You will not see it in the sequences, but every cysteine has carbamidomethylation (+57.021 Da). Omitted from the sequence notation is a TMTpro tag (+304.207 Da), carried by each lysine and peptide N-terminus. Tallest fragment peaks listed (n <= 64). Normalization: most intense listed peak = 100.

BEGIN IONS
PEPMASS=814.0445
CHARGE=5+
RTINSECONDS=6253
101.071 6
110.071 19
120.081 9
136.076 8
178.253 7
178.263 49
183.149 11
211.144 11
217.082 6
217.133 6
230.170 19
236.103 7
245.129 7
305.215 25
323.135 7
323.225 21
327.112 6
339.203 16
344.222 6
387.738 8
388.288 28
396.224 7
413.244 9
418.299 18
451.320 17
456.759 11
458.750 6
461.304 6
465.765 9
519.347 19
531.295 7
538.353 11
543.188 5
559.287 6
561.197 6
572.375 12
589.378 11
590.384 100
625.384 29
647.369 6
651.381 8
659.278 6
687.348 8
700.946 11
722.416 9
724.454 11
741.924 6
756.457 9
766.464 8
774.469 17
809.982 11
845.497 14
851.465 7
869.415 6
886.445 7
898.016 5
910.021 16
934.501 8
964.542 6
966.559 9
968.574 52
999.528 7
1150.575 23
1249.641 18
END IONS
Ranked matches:
1. LTAPSCSEVPLQGYQQALEASMKPFVSSK	near certain
Modified residues: only the fixed ones; Elemental formula: C162[13C]21H296N38[15N]6O54S2; Precursor mass error: +3.1 ppm; Bonds covered: 18 of 28; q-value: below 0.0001; Source protein: Enoyl-[acyl-carrier-protein] reductase, mitochondrial (Mecr, Q9DCS3); Protein's organism: Mus musculus
Peak assignments:
101.071	Imm-Q
120.081	Imm-F
136.076	Imm-Y
183.149	internal-PL-CO
211.144	internal-PL
217.082	internal-SE
217.133	internal-PF-CO
245.129	internal-PF
305.215	tag ion
339.203	internal-PLQ
396.224	internal-PLQG
418.299	b1
451.320	y1
519.347	b2
538.353	y2
559.287	internal-PLQGY
561.197	internal-PSCSE
572.375	b3-H2O
590.384	b3
625.384	y3
651.381	internal-SMK
687.348	internal-PLQGYQ
700.946	y7²⁺
722.416	internal-ASMK
724.454	y4
756.457	b5-H2O
766.464	y8²⁺
774.469	b5
809.982	y9²⁺
845.497	y10²⁺
910.021	y11²⁺
934.501	b6
966.559	y12²⁺
968.574	y6
1150.575	b8
1249.641	b9

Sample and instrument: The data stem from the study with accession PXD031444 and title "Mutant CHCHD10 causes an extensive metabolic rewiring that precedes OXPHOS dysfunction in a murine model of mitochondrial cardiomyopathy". Source species: Mus musculus. Sample conditions: material: heart. Proteins were subjected to digestion with trypsin. The spectra come from Orbitrap Fusion Lumos, and fragmentation was by HCD.